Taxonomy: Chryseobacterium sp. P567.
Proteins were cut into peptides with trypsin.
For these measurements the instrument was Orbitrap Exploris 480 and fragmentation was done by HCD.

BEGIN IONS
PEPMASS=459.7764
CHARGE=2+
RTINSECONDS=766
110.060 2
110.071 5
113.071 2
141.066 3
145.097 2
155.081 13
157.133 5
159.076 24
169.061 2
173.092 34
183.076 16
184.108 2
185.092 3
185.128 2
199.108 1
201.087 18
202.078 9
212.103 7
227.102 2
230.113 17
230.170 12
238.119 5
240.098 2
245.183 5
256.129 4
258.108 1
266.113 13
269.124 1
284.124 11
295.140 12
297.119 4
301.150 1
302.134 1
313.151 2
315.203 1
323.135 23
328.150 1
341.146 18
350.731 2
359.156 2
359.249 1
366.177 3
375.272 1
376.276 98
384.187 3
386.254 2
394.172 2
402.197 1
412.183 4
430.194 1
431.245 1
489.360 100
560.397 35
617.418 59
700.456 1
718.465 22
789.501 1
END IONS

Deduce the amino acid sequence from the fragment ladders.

Since the precursor at m/z 459.7764 has charge 2+, its neutral mass is 917.538 Da.

From the C-terminus, the y series, with water plus one proton (19.018) as its origin:
y1 376.276: +357.258 = K(+229.16)
y2 489.360: +113.084 = L/I
y3 560.397: +71.037 = A
y4 617.418: +57.021 = G
y5 718.465: +101.047 = T
y6 789.501: +71.036 = A
Beyond the last y ion, up to the whole peptide (MH+): 129.04 = E

b series, read from the N-terminus, starting from a proton (1.007):
b2 201.087: +200.080 = a gap (could be A + E, in either order)
b3 302.134: +101.047 = T
b4 359.156: +57.022 = G
b5 430.194: +71.038 = A
Last b ion to MH+ minus water: 470.34 = a gap (could be K(+229.16) + L/I, in either order)

The peptide comes out as EATGALK(+229.16), calculated mass 917.538 Da. These steps cannot tell L from I.

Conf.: 99%
Peak identities:
141.066: internal TG-H2O
157.133: internal AL-CO
159.076: internal TG
173.092: a2
183.076: b2-H2O
185.128: internal AL
201.087: b2
212.103: internal ATG-H2O
230.113: internal ATG
230.170: whole tag
284.124: b3-H2O
301.150: internal ATGA
302.134: b3
341.146: b4-H2O
350.731: y5-H2O^2
359.156: b4
359.249: y1-NH3
376.276: y1
386.254: y6-H2O^2
402.197: a5
412.183: b5-H2O
430.194: b5
489.360: y2
560.397: y3
617.418: y4
700.456: y5-H2O
718.465: y5
789.501: y6